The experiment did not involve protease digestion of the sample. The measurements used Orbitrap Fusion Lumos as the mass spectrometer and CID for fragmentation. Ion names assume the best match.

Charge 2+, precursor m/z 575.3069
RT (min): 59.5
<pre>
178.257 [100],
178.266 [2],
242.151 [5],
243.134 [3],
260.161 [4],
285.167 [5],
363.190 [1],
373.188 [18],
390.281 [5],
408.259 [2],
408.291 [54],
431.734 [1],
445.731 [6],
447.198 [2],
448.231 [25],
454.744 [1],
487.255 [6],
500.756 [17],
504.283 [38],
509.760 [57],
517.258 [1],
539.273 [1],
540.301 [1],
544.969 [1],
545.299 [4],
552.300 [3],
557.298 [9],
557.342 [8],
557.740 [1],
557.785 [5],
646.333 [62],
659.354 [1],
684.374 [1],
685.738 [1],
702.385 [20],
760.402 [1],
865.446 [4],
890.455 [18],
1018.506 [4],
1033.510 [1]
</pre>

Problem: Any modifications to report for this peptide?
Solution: Modifications to report: none.

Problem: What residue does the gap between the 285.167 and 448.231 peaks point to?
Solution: Difference 163.064, in line with tyrosine (Y) (residue mass 163.063).

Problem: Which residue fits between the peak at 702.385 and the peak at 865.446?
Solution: The gap amounts to 163.061; the matching residue is tyrosine (Y) at residue mass 163.063.

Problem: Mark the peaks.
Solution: y2 +QL (260.161) | y4 +PF (504.283) | y6 +PT (702.385) | y7 +Y (865.446) | b2 +RQ (285.167) | b3 +Y (448.231) | b5 +PT (646.333) | b7 +PF (890.455) | b7²⁺ (445.731) | b8 +Q (1018.506) | b8²⁺ (509.760) | y2-H2O (242.151) | y2-NH3 (243.134) | y4-NH3 (487.255) | y6-H2O (684.374) | b6-H2O²⁺ (363.190) | b8-H2O²⁺ (500.756) | int PFQ (373.188)

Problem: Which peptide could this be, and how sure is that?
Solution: RQYPTPFQL - 99%

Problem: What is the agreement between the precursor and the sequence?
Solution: Referenced to the computed m/z of 575.3062, the error is +1.2 ppm.

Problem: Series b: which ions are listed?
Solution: b2, b3, b5, b7 and b8.

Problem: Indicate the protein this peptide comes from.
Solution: Zinc finger protein 280C (ZNF280C, Q8ND82), residues 360 to 368.

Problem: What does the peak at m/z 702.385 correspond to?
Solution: Ion y6 is the peak at m/z 702.385: the last 6 residues (PTPFQL), charge 1+.